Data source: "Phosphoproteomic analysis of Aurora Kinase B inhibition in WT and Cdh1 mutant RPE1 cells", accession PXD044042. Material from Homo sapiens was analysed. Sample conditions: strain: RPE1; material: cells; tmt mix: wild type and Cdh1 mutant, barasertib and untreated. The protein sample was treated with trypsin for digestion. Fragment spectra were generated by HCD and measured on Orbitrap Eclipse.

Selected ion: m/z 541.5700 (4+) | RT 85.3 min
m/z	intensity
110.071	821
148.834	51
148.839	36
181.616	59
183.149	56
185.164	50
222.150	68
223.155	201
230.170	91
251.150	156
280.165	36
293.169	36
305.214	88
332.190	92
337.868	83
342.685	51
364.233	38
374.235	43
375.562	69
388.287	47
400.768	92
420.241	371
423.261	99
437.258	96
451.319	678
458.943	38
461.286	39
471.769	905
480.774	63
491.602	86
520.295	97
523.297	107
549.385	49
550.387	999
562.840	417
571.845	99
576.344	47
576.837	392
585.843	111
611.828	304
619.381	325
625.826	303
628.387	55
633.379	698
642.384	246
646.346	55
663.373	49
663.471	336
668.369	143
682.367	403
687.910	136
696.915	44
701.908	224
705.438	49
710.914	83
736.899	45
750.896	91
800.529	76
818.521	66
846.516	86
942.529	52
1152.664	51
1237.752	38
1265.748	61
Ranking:
1. (+304.21)-DSRPLS(+79.97)PILHIVK(+304.21) | near certain, 99%
Molecular formula: C83[13C]14H166N21[15N]4O27P
Calculated mass: 2162.2474 Da
Share of listed intensity explained: 68%
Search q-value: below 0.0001
Measured neutral mass: 2162.251 Da
Fragment annotation: y1 = 451.319, y2 = 550.387, y3 = 663.471, y4 = 800.529, y4++ = 400.768, b1 = 420.241, b3 = 663.373, b3++ = 332.190, b5++ = 437.258, b8++ = 625.826, b9++ = 682.367, b10++ = 750.896, b3-NH3 = 646.346, b6-H3PO4 = 942.529, b6-H3PO4++ = 471.769, b7-H3PO4++ = 520.295, b8-H3PO4 = 1152.664, b8-H3PO4++ = 576.837, b9-H3PO4 = 1265.748, b9-H3PO4++ = 633.379, b10-H3PO4++ = 701.908, int(LH-CO) = 223.155, int(LH) = 251.150, int(ILH) = 364.233, int(PILH) = 461.286, imm(H) = 110.071, tag ion = 305.214